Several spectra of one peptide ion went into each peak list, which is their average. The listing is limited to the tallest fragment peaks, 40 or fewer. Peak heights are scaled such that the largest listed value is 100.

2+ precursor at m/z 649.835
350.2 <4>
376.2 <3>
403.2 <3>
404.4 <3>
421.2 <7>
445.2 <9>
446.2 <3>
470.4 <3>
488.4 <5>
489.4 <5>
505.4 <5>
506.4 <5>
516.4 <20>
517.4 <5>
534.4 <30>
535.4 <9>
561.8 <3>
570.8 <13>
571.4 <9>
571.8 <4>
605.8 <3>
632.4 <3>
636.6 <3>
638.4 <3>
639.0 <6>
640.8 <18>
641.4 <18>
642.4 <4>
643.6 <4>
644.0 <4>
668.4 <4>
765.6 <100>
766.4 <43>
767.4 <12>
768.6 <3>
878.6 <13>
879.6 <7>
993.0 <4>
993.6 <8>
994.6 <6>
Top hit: ASFDLPYTGTVK (prob. 99%)
Molecular formula: C60H91N13O19
Explained intensity: 70%
Backbone bonds with an ion: 6 of 11
Residues the ladder does not order: A1-S2, T8-K12
Fragment ions: 765.6: y7 | 766.4: y7+i | 534.4: b5 | 516.4: b5-18 | 640.8: parent-18^2 | 570.8: y10^2 | 878.6: y8 | 535.4: b5+i | 993.6: y9 | 421.2: b4 | 879.6: y8+i | 994.6: y9+i | 517.4: b5-18+i | 505.4: y5 | 668.4: y6 | 403.2: b4-18

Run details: Sample organism: Danio rerio. The method of fragmentation was CID. Expect fragment mass errors of up to 0.5 m/z.